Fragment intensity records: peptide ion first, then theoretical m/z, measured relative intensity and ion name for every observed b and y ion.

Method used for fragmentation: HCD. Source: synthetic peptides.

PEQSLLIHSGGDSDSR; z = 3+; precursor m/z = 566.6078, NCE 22
175.12 5 y1
227.10 42 b2
262.15 83 y2
355.16 15 b3
459.19 31 y9^2
459.76 43 b8^2
503.27 17 b9^2
515.73 8 y10^2
555.28 21 b5
560.29 23 b11^2
572.27 22 y11^2
628.82 16 y12^2
668.36 20 b6
672.33 33 y13^2
718.84 100 b14^2
736.36 80 y14^2
780.31 26 y8
800.88 29 y15^2

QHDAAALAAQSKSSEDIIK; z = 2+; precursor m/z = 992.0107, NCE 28
147.11 12 y1
260.20 45 y2
266.12 50 b2
373.28 47 y3
381.15 34 b3
452.19 26 b4
488.31 31 y4
523.23 49 b5
594.26 68 b6
704.38 13 y6
707.35 74 b7
778.38 63 b8
791.41 33 y7
801.94 12 y16^2
849.42 34 b9
859.45 16 y17^2
862.42 51 b17^2
918.96 49 b18^2
927.98 10 y18^2
977.48 13 b10
1006.54 50 y9
1134.60 32 y10
1205.64 79 y11
1276.67 100 y12
1389.76 37 y13
1460.80 41 y14
1717.90 13 y17

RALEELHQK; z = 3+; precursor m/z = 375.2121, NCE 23
147.11 8 y1
206.62 26 y3^2
228.15 32 b2
235.64 5 b4^2
263.16 53 y4^2
275.17 20 y2
300.16 3 b5^2
327.68 14 y5^2
341.23 82 b3
392.20 3 y6^2
412.23 76 y3
425.23 27 b7^2
448.75 1 y7^2
470.27 84 b4
484.26 2 y8^2
489.26 24 b8^2
525.31 34 y4
599.31 100 b5
654.36 23 y5
712.40 29 b6
783.40 4 y6
849.46 3 b7
896.48 1 y7
967.52 1 y8

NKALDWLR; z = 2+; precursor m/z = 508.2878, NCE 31
175.12 24 y1
243.15 12 b2
314.18 14 b3
427.27 5 b4
451.27 17 y7^2
474.28 26 y3
542.29 4 b5
589.31 16 y4
702.39 55 y5
773.43 100 y6
841.46 1 b7

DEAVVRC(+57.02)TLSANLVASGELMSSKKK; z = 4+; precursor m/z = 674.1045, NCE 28
147.11 21 y1
245.08 56 b2
275.21 4 y2
316.11 28 b3
415.18 7 b4
547.80 14 y10^2
577.37 6 y5
583.32 30 y11^2
632.85 38 y12^2
658.82 6 b12^2
689.39 21 y13^2
715.36 6 b13^2
727.39 9 y20^3
746.41 25 y14^2
760.41 47 y21^3
781.93 15 y15^2
793.43 29 y22^3
817.11 100 y23^3
825.45 38 y16^2
881.99 8 y17^2
931.43 9 b8
1007.56 7 y9
1094.59 8 y10
1165.62 18 y11
1264.69 6 y12

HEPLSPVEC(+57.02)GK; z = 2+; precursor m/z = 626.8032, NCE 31
147.11 1 y1
204.13 3 y2
267.11 84 b2
331.17 1 b6^2
345.17 1 y6^2
364.16 9 b3
364.16 9 y3
477.25 1 b4
493.21 7 y4
493.75 2 y9^2
564.28 2 b5
592.28 1 y5
689.33 26 y6
760.40 2 b7
776.36 15 y7
889.44 6 b8
889.44 6 y8
986.50 100 y9
1049.47 1 b9
1106.49 1 b10
1115.54 6 y10

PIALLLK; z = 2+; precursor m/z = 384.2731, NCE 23
147.11 16 y1
211.14 24 b2
260.20 8 y2
282.18 8 b3
373.28 5 y3
395.27 10 b4
486.36 6 y4
508.35 18 b5
557.40 100 y5
621.43 3 b6
670.49 41 y6

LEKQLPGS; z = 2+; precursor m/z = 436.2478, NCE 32
106.05 21 y1
163.07 4 y2
243.13 16 b2
250.15 1 b4^2
260.12 100 y3
306.69 1 b5^2
371.23 10 b3
373.21 17 y4
383.73 1 b7^2
499.29 52 b4
501.27 2 y5
612.37 23 b5
629.36 31 y6
758.40 13 y7
766.45 2 b7

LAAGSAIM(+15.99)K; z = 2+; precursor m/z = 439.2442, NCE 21
147.11 2 y1
185.13 54 b2
256.17 8 b3
294.15 2 y2
313.19 1 b4
347.18 7 y7^2
382.70 3 y8^2
400.22 1 b5
471.26 1 b6
478.27 2 y4
565.30 5 y5
584.34 1 b7
622.32 24 y6
693.36 100 y7
731.38 1 b8
764.40 26 y8

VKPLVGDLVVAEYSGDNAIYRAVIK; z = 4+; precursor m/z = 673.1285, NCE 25
147.11 6 y1
228.17 11 b2
260.20 5 y2
411.76 9 b8^2
436.24 2 y12^3
438.31 3 b4
461.29 15 b9^2
490.60 5 y13^3
510.83 10 b10^2
524.32 6 y9^2
537.38 2 b5
546.34 3 b11^2
557.29 5 y15^3
590.31 10 y16^3
610.34 29 y11^2
623.34 4 y17^3
653.86 55 y12^2
709.42 8 b7
735.39 94 y13^2
799.91 70 y14^2
821.45 17 y23^3
821.94 3 b16^2
822.51 36 b8
835.43 100 y15^2
884.97 62 y16^2
921.58 42 b9
934.50 11 y17^2
1020.65 10 b10
1091.68 4 b11
1220.72 3 b12

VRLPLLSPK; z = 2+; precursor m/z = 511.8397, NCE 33
147.11 20 y1
233.66 2 b4^2
244.17 100 y2
256.18 5 b2
331.20 25 y3
369.26 5 b3
390.26 3 b7^2
438.79 1 b8^2
444.28 1 y4
557.37 2 y5
579.40 21 b5
654.42 6 y6
692.48 37 b6
767.50 6 y7
779.51 77 b7
876.57 1 b8